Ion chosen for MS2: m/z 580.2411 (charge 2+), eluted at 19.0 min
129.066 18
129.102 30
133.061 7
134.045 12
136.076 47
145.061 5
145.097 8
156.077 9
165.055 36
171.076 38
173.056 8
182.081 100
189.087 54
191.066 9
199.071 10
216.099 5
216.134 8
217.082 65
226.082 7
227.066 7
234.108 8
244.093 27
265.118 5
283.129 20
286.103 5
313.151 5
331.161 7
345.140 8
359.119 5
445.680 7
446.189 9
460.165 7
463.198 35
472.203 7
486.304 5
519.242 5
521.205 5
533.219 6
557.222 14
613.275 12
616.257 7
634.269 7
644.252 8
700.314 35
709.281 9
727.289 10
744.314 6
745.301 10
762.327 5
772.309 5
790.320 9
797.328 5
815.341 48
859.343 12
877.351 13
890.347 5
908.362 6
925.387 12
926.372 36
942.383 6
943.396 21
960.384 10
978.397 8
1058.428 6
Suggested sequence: TDQDSKDSTY, 0.99
Monoisotopic mass: 1158.4677 Da | Precursor error: -0.0 ppm | Bond coverage: 8 of 9 | Precursor neutral mass: 1158.468 Da
Ions assigned:
129.066 18 unassigned
129.102 30 unassigned
133.061 7 unassigned
134.045 12 unassigned
136.076 47 imm(Y)
145.061 5 unassigned
145.097 8 unassigned
156.077 9 unassigned
165.055 36 unassigned
171.076 38 unassigned
173.056 8 unassigned
182.081 100 y(1)
189.087 54 a(2)
191.066 9 unassigned
199.071 10 b(2)-H2O
216.099 5 int. DQ-CO
216.134 8 int. SK
217.082 65 b(2)
226.082 7 unassigned
227.066 7 unassigned
234.108 8 unassigned
244.093 27 int. DQ
265.118 5 y(2)-H2O
283.129 20 y(2)
286.103 5 unassigned
313.151 5 int. DSK-H2O
331.161 7 int. DSK
345.140 8 b(3)
359.119 5 int. DQD
445.680 7 unassigned
446.189 9 int. DSKD
460.165 7 b(4)
463.198 35 y(8)-H2O^2+
472.203 7 y(8)^2+
486.304 5 unassigned
519.242 5 unassigned
521.205 5 y(9)-NH3^2+
533.219 6 unassigned
557.222 14 unassigned
613.275 12 y(5)
616.257 7 unassigned
634.269 7 unassigned
644.252 8 unassigned
700.314 35 y(6)
709.281 9 unassigned
727.289 10 unassigned
744.314 6 unassigned
745.301 10 unassigned
762.327 5 a(7)
772.309 5 b(7)-H2O
790.320 9 b(7)
797.328 5 y(7)-H2O
815.341 48 y(7)
859.343 12 b(8)-H2O
877.351 13 b(8)
890.347 5 unassigned
908.362 6 unassigned
925.387 12 y(8)-H2O
926.372 36 y(8)-NH3
942.383 6 unassigned
943.396 21 y(8)
960.384 10 b(9)-H2O
978.397 8 b(9)
1058.428 6 y(9)

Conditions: Source organism: Homo sapiens. Sample details: strain: HEK 293T; extract: chymotrypsin digest. The digest was prepared with chymotrypsin. Fragment spectra were generated by HCD and measured on Q Exactive.